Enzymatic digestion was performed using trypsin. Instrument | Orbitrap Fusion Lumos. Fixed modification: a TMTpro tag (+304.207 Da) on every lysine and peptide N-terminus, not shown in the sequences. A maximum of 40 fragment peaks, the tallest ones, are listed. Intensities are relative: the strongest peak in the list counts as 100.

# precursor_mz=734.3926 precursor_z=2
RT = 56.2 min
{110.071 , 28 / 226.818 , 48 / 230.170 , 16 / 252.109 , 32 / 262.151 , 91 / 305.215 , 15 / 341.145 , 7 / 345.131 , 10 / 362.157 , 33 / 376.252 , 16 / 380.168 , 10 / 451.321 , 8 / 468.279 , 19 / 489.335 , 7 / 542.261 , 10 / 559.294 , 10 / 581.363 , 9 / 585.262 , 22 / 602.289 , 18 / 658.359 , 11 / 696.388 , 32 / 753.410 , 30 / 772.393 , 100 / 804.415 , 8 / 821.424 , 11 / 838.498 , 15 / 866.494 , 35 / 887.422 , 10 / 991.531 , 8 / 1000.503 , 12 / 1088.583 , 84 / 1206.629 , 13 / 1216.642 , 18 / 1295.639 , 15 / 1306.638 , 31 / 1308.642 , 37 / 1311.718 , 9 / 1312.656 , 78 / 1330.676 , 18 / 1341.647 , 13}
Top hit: YLN[Deamidated]GIPQDSR
Estimated confidence: near certain, 99%
Other possibilities: none
Modified residues: deamidation on N3; Calculated monoisotopic mass: 1466.7690 Da; Error: +1.1 ppm; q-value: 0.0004
Assigned peaks:
262.151	y2
602.289	y5
772.393	y7
887.422	y8
1000.503	y9
468.279	b1
581.363	b2
696.388	b3
753.410	b4
866.494	b5
1206.629	b8
585.262	y5-NH3
838.498	a5
341.145	PQD internal
305.215	whole tag